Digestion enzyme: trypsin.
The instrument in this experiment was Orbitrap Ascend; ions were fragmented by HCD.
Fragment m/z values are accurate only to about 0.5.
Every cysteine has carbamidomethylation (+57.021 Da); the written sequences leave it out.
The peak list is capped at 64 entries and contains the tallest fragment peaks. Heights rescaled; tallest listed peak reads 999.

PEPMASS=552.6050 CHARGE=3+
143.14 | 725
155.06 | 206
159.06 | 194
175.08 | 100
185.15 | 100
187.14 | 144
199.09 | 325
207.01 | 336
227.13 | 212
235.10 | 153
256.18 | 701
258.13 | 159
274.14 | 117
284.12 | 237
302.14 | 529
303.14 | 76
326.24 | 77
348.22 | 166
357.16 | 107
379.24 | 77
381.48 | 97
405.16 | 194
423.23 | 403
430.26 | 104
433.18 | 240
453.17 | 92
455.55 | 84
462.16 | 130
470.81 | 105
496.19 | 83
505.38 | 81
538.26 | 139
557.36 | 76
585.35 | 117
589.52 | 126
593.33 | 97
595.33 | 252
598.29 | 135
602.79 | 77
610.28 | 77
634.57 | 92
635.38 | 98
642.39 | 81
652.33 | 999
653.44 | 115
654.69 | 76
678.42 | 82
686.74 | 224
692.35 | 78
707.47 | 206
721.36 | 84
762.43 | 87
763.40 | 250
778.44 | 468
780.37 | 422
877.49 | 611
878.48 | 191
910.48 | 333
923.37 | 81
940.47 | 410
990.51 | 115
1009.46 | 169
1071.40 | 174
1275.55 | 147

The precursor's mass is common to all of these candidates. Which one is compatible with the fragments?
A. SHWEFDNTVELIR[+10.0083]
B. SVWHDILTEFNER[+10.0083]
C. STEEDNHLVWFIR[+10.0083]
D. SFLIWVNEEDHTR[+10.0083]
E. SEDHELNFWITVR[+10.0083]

Answer: D
A count of matched b and y ions gives 1 for A, 3 for B, 1 for C, 12 for D and 5 for E.

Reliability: near certain
Peak assignments: {"y3+": 423.23, "a2+": 207.01, "y7+": 910.48, "immonium W": 159.06, "y3-H2O+": 405.16, "y8+": 1009.46, "b3+": 348.22, "b2+": 235.10, "y4+": 538.26, "y9++": 598.29, "y1+": 185.15, "y7++": 455.55, "y8++": 505.38, "y10++": 654.69}